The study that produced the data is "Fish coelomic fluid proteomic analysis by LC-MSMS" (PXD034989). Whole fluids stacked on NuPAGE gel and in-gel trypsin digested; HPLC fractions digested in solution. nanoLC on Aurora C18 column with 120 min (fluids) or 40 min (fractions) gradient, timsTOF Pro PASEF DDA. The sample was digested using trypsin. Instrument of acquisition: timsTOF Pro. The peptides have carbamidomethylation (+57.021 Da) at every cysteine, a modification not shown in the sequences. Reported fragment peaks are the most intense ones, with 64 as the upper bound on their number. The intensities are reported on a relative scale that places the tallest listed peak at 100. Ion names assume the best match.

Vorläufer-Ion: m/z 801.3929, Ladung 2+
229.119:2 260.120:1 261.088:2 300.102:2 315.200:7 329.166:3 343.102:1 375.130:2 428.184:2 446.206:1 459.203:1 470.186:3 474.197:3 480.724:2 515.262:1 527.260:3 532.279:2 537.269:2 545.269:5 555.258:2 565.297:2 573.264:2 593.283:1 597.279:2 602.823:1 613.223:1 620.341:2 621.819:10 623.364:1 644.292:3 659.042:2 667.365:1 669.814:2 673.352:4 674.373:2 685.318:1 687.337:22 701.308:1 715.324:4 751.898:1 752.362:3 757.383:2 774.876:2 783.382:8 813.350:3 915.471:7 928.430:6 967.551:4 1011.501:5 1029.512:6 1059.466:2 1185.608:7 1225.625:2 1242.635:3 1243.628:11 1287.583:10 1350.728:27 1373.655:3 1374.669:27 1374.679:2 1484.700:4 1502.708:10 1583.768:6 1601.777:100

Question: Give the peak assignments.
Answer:
315.200	y3
673.352	y6
915.471	y8
1029.512	y9
515.262	y9(2+)
1185.608	y11
1242.635	y12
621.819	y12(2+)
1373.655	y13
687.337	y13(2+)
1502.708	y14
229.119	b2
474.197	b5
573.264	b6
1287.583	b12
644.292	b12(2+)
1011.501	y9-18
1225.625	y12-17
1484.700	y14-18
555.258	b6-18
783.382	b8-17
446.206	a5
545.269	a6
1601.777	p
375.130	EMGG internal

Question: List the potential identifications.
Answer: VEMGGVNLEKDDPAK
Match confidence: 99%

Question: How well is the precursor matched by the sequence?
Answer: Calculated m/z: 801.3956; error: -3.4 ppm.

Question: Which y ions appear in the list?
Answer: y3, y6, y8, y9, y11, y12, y13 and y14.

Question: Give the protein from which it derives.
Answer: Neurotrypsin (LOC113069507, A0A6P6MPS7, Carassius auratus), residues 362 to 376 (shared; other genes: 4).

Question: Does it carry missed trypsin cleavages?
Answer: The count is 1, after K10.